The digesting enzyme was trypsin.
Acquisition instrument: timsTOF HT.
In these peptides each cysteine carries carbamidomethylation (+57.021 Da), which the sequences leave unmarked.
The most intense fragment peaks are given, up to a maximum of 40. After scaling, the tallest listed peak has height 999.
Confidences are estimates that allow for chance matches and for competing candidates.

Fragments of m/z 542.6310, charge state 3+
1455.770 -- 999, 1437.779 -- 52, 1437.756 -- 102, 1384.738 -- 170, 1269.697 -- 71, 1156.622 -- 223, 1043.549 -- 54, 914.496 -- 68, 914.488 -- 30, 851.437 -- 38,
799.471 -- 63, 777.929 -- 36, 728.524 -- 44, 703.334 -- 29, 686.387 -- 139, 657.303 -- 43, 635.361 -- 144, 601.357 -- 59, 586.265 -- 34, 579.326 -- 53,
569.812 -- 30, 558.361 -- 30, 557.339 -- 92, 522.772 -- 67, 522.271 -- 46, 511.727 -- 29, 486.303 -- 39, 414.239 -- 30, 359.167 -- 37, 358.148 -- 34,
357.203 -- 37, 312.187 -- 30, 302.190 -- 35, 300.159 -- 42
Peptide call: AVADLLEDLEAGKGPK (99%)
Modified residues: none | Formula: C71H120N18O25 | Bond coverage: 11 of 15 | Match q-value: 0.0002 | Observed mass: 1624.871 Da | Residues the ladder does not order: G12-K16
Peak identities:
486.303  y5
557.339  y6
686.387  y7
799.471  y8
914.496  y9
1043.549  y10
522.271  y10^2
1156.622  y11
1269.697  y12
635.361  y12^2
1384.738  y13
1455.770  y14
777.929  y15^2
569.812  y11-H2O^2
1437.756  y14-H2O